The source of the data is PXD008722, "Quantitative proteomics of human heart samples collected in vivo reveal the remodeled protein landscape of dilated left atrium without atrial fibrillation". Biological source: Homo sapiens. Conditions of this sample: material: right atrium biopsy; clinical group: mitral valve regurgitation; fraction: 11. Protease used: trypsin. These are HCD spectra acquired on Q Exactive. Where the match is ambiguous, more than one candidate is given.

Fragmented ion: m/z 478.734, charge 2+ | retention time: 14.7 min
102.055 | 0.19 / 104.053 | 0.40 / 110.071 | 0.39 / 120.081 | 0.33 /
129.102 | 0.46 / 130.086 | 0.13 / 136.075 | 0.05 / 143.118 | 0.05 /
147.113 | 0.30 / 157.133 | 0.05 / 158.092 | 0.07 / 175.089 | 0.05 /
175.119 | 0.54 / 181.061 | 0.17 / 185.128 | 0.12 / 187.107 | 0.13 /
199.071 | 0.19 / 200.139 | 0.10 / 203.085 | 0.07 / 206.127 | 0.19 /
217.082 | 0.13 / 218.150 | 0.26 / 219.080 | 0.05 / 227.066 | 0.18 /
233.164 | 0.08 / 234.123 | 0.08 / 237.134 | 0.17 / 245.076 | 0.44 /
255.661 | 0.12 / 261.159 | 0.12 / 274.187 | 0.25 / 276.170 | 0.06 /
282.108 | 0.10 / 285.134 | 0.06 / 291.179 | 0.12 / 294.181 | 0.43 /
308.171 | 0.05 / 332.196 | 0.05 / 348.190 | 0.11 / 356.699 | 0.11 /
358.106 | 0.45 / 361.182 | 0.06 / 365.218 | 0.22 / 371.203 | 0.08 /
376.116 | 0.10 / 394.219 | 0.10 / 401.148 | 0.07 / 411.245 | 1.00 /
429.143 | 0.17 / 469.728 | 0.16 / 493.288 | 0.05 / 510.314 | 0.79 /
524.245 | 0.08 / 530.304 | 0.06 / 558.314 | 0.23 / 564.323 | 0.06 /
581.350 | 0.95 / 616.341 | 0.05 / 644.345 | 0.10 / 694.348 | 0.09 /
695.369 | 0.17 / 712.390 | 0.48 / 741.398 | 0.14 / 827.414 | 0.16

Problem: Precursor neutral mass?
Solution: Result 955.453 Da; calc: (m/z − 1.00728) × 2.

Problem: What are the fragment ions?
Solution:
  102.055 a1
  104.053 immonium M
  110.071 immonium H
  158.092 y1-NH3
  175.089 int MA-CO
  175.119 y1
  203.085 int MA
  217.082 a2
  227.066 b2-H2O
  237.134 int VH
  245.076 b2
  255.661 y4 2+
  274.187 y2
  291.179 y5 2+
  308.171 int AVH
  348.190 y6-NH3 2+
  356.699 y6 2+
  358.106 b3-H2O
  376.116 b3
  394.219 y3-NH3
  411.245 y3
  429.143 b4-H2O
  469.728 precursor-H2O 2+
  493.288 y4-NH3
  510.314 y4
  564.323 y5-NH3
  581.350 y5
  695.369 y6-NH3
  712.390 y6
  827.414 y7

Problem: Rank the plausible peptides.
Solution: EDMAVHVR
How sure: almost certain
Not ruled out: n/a

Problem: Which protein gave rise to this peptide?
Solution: E3 ubiquitin-protein ligase HUWE1 (HUWE1, Q7Z6Z7), residues 4015 to 4022.

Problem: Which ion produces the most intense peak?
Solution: For m/z 411.245, the assignment is y3: the last 3 residues (HVR), charge 1+.